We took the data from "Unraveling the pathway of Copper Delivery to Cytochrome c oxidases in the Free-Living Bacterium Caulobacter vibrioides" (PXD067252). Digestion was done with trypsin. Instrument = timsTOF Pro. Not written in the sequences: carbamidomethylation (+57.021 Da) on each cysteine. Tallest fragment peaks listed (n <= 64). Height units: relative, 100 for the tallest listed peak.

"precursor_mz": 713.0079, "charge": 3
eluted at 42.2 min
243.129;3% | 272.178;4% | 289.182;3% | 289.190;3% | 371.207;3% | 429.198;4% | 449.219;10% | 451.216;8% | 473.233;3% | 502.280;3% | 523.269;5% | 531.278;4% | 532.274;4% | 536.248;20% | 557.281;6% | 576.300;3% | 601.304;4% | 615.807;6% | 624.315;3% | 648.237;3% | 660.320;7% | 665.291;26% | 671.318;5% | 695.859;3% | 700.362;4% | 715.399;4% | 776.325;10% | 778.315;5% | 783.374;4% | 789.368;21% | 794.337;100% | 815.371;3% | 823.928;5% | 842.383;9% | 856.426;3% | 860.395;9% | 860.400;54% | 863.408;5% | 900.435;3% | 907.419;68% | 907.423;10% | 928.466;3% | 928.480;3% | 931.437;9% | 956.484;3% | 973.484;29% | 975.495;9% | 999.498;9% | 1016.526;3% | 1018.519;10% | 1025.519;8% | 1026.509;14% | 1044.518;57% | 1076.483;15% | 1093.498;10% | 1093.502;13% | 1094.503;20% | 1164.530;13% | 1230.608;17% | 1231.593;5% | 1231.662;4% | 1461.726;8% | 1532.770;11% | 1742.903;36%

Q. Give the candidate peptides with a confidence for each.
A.
- STDKVEEALAWIEESCAAK (confident)

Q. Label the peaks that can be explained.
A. 794.337 (y7), 907.419 (y8), 1044.518 (b10), 860.400 (b8), 973.484 (b9), 665.291 (y6), 789.368 (b7), 536.248 (y5), 1230.608 (b11), 1076.483 (y9-17), 1026.509 (b10-18), 1164.530 (y10), 449.219 (y4), 1093.498 (y9), 776.325 (y7-18), 842.383 (b8-18), 660.320 (b6), 615.807 (b11^2), 531.278 (b5), 429.198 (internal-VEEA), 289.190 (y3), 371.207 (internal-LAW), 1016.526 (a10)

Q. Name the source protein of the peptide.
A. Urocanate hydratase (hutU, B8H2R9), residues 213 to 231.

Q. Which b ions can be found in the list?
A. b5, b6, b7, b8, b9, b10 and b11.